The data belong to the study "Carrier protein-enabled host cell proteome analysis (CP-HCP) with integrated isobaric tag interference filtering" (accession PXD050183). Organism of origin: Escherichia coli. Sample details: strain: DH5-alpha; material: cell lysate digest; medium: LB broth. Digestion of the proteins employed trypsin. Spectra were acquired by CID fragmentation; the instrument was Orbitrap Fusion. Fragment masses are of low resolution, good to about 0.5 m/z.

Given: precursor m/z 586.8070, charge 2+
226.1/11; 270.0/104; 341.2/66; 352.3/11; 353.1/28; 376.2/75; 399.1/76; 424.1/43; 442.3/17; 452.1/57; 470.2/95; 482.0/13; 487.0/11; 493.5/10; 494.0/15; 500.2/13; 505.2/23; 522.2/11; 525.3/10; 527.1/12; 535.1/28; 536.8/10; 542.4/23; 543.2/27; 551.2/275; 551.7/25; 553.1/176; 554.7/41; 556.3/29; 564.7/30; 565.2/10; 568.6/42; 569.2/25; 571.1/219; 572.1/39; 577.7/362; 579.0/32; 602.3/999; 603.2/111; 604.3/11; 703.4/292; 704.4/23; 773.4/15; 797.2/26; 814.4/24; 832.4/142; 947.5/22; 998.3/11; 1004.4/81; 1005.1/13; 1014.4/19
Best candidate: APGDETPEK[+229.1629] (almost certain)
Elemental formula: C47[13C]4H82N11[15N]O19
Precursor mass error: +6.0 ppm
Explained intensity: 81%
Backbone bonds with an ion: 8 of 8
Protein match: Uncharacterized tRNA/rRNA methyltransferase YfiF (yfiF, P0AGJ6)
Taxon: Escherichia coli
Measured neutral mass: 1171.599 Da
Peak annotations: 341.2 is b4, 376.2 is y1, 452.1 is b5-H2O, 470.2 is b5, 505.2 is y2, 543.2 is a6, 551.2 is y8^2, 553.1 is b6-H2O, 571.1 is b6, 572.1 is b6 isotope, 577.7 is precursor-H2O^2, 602.3 is y3, 603.2 is y3 isotope, 703.4 is y4, 704.4 is y4 isotope, 797.2 is b8, 814.4 is y5-H2O, 832.4 is y5, 947.5 is y6, 1004.4 is y7